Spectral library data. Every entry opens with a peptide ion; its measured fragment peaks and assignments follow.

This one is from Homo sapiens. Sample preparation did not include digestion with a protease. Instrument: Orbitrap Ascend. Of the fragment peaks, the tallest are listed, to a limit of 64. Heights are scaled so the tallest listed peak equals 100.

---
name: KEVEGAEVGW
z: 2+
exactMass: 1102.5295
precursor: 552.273
Mz: [110.071, 118.122, 120.081, 126.055, 129.102, 135.035, 136.076, 159.092, 166.086, 171.077, 173.092, 173.128, 182.081, 184.074, 187.144, 188.071, 189.087, 201.087, 205.097, 212.103, 216.113, 217.082, 223.108, 235.120, 240.098, 244.108, 258.108, 259.123, 262.119, 263.154, 292.129, 293.113, 310.115, 338.135, 357.214, 363.177, 388.151, 405.176, 435.332, 445.170, 447.199, 453.216, 453.344, 455.249, 457.183, 464.133, 486.257, 509.170, 535.240, 544.251, 584.266, 743.360, 755.286, 776.431, 800.373, 842.427, 847.413, 869.349, 881.437, 886.378, 899.446, 1039.511, 1085.502, 1102.563]
I: [5, 5, 18, 5, 8, 4, 13, 18, 6, 4, 6, 7, 5, 5, 4, 44, 13, 6, 20, 4, 6, 8, 8, 12, 4, 7, 4, 3, 34, 4, 6, 7, 3, 4, 3, 6, 5, 3, 16, 9, 6, 9, 100, 24, 7, 5, 5, 5, 4, 31, 4, 19, 5, 9, 4, 25, 8, 4, 4, 13, 26, 11, 23, 16]
annotation: [null, null, null, null, null, null, null, "immonium W", null, null, null, null, null, null, null, null, null, null, "y1", null, null, null, null, null, null, "y2-H2O", null, null, "y2", null, null, null, null, null, "b3", "b7-H2O++", null, null, null, null, null, null, null, null, null, null, "b4", null, null, null, null, "b7", null, null, null, "b8", null, null, "b9-H2O", null, "b9", null, null, null]
Match confidence: 99%

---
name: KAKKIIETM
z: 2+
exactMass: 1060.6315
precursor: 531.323
Mz: [110.071, 129.102, 133.032, 136.076, 150.059, 177.087, 200.140, 202.083, 209.104, 221.093, 251.106, 273.121, 289.628, 290.130, 328.235, 349.154, 362.140, 371.159, 386.163, 406.273, 420.668, 442.734, 447.796, 463.688, 464.188, 465.805, 478.185, 486.197, 500.241, 503.238, 533.215, 569.419, 584.942, 676.254, 682.502, 682.771, 683.445, 731.290, 741.318, 742.318, 769.307, 770.307, 784.494, 793.535, 811.540, 839.326, 862.510, 866.346, 884.354, 895.569, 912.592, 915.543, 933.539, 953.374, 996.488, 1043.416, 1043.613, 1061.643, 1290.666, 1477.621]
I: [4, 7, 1, 3, 3, 3, 1, 1, 2, 1, 8, 1, 3, 3, 2, 1, 1, 5, 1, 2, 1, 1, 1, 2, 3, 1, 2, 1, 1, 3, 2, 2, 1, 2, 4, 1, 2, 1, 1, 24, 2, 9, 2, 2, 9, 3, 4, 1, 15, 4, 18, 3, 7, 6, 2, 6, 12, 100, 4, 3]
annotation: [null, null, null, null, "y1", null, "b2", null, null, null, "y2", null, null, null, "b3", null, "y3-H2O", null, null, "b7++", null, null, "b8-H2O++", null, null, null, null, null, null, null, null, "b5", null, null, "b6", null, null, null, null, null, null, null, null, "b7-H2O", "b7", null, "y7", null, null, "b8-NH3", "b8", "y8-H2O", "y8", null, null, null, null, "p", null, null]
Match confidence: 99%